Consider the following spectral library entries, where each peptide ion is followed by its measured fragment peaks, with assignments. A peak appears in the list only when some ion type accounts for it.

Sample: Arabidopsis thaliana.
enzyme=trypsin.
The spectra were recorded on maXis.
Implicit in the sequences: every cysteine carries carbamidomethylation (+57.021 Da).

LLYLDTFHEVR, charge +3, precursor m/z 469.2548
274.19 14 "y2", 330.17 12 "int(LDT)", 366.18 21 "int(HEV)", 392.18 11 "int(YLD)", 452.22 20 "y7++", 499.76 11 "y8-H2O++", 540.29 23 "y4", 687.36 12 "y5",
771.38 4 "y6-NH3", 788.40 64 "y6", 886.40 14 "y7-NH3", 903.43 100 "y7", 1016.52 10 "y8", 1017.52 10 "y8 iso1", 1018.52 12 "y8 iso2"
Estimated confidence: 0.99

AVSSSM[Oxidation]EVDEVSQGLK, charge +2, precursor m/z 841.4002
317.22 17 "y3", 327.17 14 "b4-H2O", 414.20 18 "b5-H2O", 445.28 12 "y4", 515.28 28 "y5-NH3", 532.31 60 "y5", 579.24 33 "b6", 625.80 10 "y11++",
631.38 31 "y6", 669.32 9 "y12++", 747.34 12 "y14-H2O++", 756.35 44 "y14++", 760.42 19 "y7", 807.36 15 "b8", 832.40 17 "p-H2O++", 875.44 100 "y8",
974.51 48 "y9", 1103.56 47 "y10", 1250.59 10 "y11", 1251.59 13 "y11 iso1", 1337.63 18 "y12", 1424.65 15 "y13", 1447.69 11 "y14-CH4SO", 1511.69 10 "y14"
Estimated confidence: 0.99